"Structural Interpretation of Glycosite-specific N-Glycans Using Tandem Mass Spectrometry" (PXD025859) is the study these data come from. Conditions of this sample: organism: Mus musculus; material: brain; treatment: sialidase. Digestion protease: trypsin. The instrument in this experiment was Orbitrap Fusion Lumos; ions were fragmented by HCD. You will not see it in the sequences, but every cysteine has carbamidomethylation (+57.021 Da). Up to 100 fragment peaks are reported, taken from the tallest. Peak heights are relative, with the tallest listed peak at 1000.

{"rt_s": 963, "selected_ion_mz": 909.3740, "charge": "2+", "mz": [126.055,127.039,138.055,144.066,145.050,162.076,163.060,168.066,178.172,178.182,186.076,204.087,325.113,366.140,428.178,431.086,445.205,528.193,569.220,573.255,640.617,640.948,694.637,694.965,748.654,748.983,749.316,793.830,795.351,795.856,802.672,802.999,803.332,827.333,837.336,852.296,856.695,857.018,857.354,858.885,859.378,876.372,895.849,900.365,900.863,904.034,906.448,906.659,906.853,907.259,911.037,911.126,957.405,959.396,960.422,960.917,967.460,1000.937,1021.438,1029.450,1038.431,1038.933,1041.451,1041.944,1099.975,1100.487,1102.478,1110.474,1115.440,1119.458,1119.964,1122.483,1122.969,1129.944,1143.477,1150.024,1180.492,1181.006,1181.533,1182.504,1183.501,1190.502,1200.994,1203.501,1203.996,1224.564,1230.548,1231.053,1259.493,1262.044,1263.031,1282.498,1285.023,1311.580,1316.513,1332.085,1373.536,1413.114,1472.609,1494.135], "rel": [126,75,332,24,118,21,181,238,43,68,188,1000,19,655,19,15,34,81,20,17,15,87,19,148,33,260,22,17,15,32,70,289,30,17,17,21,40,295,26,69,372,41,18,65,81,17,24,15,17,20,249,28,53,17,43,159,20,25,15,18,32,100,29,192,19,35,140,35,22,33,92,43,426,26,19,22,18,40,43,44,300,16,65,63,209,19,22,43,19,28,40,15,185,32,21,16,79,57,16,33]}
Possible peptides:
1. GSSNVGGGSSGGSGSCSSSSR 75%
Peak assignments:
900.863,parent-NH3++
1373.536,y16
900.365,parent-H2O++
445.205,b5
1115.440,y12
1316.513,y15
428.178,b5-NH3
1259.493,y14
793.830,y18++
827.333,y8
837.336,y19++
1472.609,y17